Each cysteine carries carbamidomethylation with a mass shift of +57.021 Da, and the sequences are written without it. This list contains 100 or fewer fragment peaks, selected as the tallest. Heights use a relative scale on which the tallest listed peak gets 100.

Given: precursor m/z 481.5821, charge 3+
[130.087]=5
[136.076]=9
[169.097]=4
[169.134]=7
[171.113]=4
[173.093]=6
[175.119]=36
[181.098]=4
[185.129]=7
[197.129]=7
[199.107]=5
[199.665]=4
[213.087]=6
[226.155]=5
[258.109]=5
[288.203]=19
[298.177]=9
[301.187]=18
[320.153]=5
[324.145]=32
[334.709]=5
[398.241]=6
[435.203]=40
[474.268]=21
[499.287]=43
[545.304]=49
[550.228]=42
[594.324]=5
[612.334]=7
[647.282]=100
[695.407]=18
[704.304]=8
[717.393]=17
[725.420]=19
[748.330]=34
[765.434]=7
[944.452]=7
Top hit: KATPTPVTPDMER
Confidence in the match: very high
Modifications: none; Share of listed intensity explained: 68%; Cleavages seen: 8 of 12; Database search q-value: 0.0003; From protein: Nebulin (Neb, A0A571BF58); Precursor neutral mass: 1441.724 Da; Order not fixed by the main ion series: K1-T3, P6-V7, M11-E12
Peaks accounted for: int(PV-CO) 169.134, int(TP-CO) 171.113, int(AT) 173.093, y_1 175.119, int(TP-H2O) 181.098, int(PV) 197.129, int(TP) 199.107, int(PD) 213.087, int(TPV) 298.177, b_3 301.187, y_5 2+ 324.145, b_4 398.241, y_3 435.203, b_5 499.287, y_4 550.228, y_5 647.282, b_7 695.407, y_6 748.330, y_8 944.452

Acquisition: The sample derives from Mus musculus. Enzyme: trypsin. Instrument used: Q Exactive.